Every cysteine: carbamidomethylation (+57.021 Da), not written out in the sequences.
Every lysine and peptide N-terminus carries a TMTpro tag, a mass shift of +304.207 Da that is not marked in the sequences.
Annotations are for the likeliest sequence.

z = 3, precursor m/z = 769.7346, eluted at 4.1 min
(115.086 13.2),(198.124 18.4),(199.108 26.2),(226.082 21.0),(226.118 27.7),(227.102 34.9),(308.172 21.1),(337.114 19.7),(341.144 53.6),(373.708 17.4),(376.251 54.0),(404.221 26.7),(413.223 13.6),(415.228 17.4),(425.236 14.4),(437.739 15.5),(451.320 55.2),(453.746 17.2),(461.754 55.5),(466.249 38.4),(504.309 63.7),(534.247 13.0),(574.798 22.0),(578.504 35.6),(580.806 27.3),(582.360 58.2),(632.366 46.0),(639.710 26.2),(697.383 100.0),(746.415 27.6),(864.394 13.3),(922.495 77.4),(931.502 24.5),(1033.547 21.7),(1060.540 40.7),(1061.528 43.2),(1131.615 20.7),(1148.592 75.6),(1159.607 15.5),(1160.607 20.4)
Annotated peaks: 451.320: y1 +K, 582.360: y2 +M, 697.383: y3 +D, 413.223: y4^2+ +Q, 922.495: y5 +P, 461.754: y5^2+, 1148.592: y7 +PE, 574.798: y7^2+, 376.251: b1 +A, 504.309: b2 +Q, 632.366: b3 +Q, 746.415: b4 +N, 931.502: b6 +QG, 1060.540: b7 +E, 1159.607: b8 +V, 404.221: y4-H2O^2+, 1033.547: y6-H2O, 198.124: int PQ-CO, 199.108: int PE-CO, 226.118: int PQ, 227.102: int PE, 341.144: int PQD, 1160.607: b8 iso1
Candidate peptides:
1. AQQNQGEVPEPQDMK (0.99)
Mods: only the fixed ones; Molecular formula: C85[13C]14H161N23[15N]4O33S; Mass error: -0.1 ppm; Explained intensity: 72%; Cleavages seen: 12 of 14; Protein match: Cytoplasmic dynein 1 heavy chain 1 (DYNC1H1, Q14204); Precursor neutral mass: 2306.182 Da; Order not shown by the fragments: Q5-G6, P9-E10

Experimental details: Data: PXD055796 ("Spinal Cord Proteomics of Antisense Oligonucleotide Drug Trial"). Source organism: Homo sapiens. Sample conditions: run type: fraction series; material: spinal cord tissue; extract: high-pH reversed-phase peptide fraction; fraction: 49. The proteins were cleaved with trypsin. Instrument and fragmentation method: Orbitrap Astral, HCD.